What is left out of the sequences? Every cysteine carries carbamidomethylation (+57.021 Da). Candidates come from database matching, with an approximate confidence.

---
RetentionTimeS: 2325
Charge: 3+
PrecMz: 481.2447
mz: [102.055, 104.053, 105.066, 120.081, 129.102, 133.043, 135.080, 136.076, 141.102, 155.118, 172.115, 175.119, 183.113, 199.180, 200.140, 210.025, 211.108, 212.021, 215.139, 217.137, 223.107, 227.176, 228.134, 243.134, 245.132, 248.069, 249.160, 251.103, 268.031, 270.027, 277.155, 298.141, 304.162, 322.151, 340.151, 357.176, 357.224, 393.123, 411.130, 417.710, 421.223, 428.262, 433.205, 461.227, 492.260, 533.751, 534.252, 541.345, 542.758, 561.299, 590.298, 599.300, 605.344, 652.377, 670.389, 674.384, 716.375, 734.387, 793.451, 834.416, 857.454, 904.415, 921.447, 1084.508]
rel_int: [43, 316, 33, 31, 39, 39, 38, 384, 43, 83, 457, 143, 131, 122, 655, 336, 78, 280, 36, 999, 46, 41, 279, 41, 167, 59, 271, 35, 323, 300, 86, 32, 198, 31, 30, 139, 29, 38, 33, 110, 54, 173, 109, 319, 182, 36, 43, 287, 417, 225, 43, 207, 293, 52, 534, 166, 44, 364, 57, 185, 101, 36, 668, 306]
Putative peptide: MIIYSCLKEER
Confidence: 99%
Not ruled out: none found
Calculated monoisotopic mass: 1440.7105 Da
Precursor error: +1.2 ppm
Taxon: Homo sapiens
Neutral mass: 1440.712 Da
Cleavage: one end was not made by the enzyme
Residues the ladder does not order: M1-I2
Assigned peaks: 217.137 is a2, 921.447 is y7, 542.758 is y8++, 136.076 is immonium Y, 461.227 is y7++, 104.053 is immonium M, 1084.508 is y8, 249.160 is internal IY-CO, 561.299 is y4, 599.300 is y9++, 304.162 is y2, 834.416 is y6, 245.132 is b2, 674.384 is y5, 175.119 is y1, 199.180 is internal II-CO, 417.710 is y6++, 433.205 is y3, 277.155 is internal IY, 248.069 is internal SC, 223.107 is internal YS-CO, 102.055 is immonium E, 534.252 is y8-H2O++ isotope, 590.298 is b5-H2O, 227.176 is internal II, 133.043 is immonium C(cam), 393.123 is internal YSC-H2O, 533.751 is y8-H2O++, 904.415 is y7-NH3, 251.103 is internal YS, 411.130 is internal YSC

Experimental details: Digestion protease: trypsin. The spectra come from Q Exactive, and fragmentation was by HCD.